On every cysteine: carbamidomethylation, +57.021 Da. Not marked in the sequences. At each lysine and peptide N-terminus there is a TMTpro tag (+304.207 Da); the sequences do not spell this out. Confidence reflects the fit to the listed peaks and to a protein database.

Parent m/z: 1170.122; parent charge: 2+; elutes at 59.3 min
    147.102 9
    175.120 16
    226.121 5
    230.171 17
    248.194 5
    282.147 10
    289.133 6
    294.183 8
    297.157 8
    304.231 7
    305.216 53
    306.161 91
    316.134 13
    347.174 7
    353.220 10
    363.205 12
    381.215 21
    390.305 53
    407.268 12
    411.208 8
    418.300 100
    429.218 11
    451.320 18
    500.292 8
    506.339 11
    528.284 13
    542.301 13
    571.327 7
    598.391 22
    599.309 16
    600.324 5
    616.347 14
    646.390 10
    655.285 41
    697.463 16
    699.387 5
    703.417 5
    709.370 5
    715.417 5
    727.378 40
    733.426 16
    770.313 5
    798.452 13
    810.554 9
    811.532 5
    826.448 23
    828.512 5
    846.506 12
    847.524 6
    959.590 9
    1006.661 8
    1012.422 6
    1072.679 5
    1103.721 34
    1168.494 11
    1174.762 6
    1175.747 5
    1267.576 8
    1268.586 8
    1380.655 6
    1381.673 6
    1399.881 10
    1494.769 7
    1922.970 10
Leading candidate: LPMSIIIVGVGNADFSDMR, 90%
PTMs: only the fixed ones | Theoretical neutral mass: 2338.2350 Da | Backbone bonds with an ion: 12 of 18 | Protein: Copine-6 (Cpne6, Q9Z140) | Measured neutral mass: 2338.229 Da | Residues the ladder does not order: P2-M3, G9-V10, G11-A13, F15-D17
Fragment ions:
175.120 y1
306.161 y2
655.285 y5
770.313 y6
1012.422 y9
1168.494 y11
1267.576 y12
1380.655 y13
418.300 b1
646.390 b3
733.426 b4
846.506 b5
959.590 b6
1072.679 b7
289.133 y2-NH3
715.417 b4-H2O
828.512 b5-H2O
390.305 a1
316.134 internal-PMS
429.218 internal-PMSI
542.301 internal-PMSII
305.216 tag ion
1268.586 y12 isotope

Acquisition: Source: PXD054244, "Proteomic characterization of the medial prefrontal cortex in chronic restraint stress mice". The sample is from Mus musculus. Conditions of this sample: material: medial prefrontal cortex. The sample was digested using trypsin. Instrument of acquisition: Orbitrap Fusion Lumos.